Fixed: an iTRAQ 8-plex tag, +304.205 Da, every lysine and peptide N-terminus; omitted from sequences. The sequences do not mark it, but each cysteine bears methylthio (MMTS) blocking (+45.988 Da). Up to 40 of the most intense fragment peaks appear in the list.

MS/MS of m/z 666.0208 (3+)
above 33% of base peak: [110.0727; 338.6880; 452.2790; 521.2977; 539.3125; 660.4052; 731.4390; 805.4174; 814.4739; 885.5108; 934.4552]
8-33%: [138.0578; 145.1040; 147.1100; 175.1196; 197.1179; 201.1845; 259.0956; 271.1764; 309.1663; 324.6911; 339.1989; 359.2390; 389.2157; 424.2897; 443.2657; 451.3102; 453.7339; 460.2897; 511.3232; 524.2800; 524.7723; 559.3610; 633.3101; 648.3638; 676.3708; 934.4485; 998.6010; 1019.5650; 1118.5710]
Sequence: FSHEEIAM(ox)ATVTALR
How sure: secure, 99%
Mods: oxidation on M8 | Molecular formula: C80[13C]7H142N23[15N]O27S | Mass error: +0.2 ppm | Explained intensity: 79% | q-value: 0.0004 | Protein: Fructose-bisphosphate aldolase A (ALDOA, P04075) | Protein positions: 244-258 | Observed mass: 1995.041 Da | Order taken from the database: A13-L14
Fragment annotation:
  110.0727 immonium H
  175.1196 y1
  271.1764 y2-NH3
  338.6880 b3++
  359.2390 y3
  424.2897 a1
  443.2657 y4-NH3
  452.2790 b1
  460.2897 y4
  511.3232 a2
  521.2977 b2-H2O
  524.2800 b6++
  539.3125 b2
  559.3610 y5
  633.3101 b8++
  660.4052 y6
  676.3708 b3
  731.4390 y7
  805.4174 b4
  814.4739 y8-CH4SO
  885.5108 y9-CH4SO
  934.4552 b5
  998.6010 y10-CH4SO
  1118.5710 b7

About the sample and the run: The origin of the sample is Homo sapiens. The sample: strain: Calu-3; material: cells. The sample was digested using trypsin. Instrument for these spectra: TripleTOF 5600.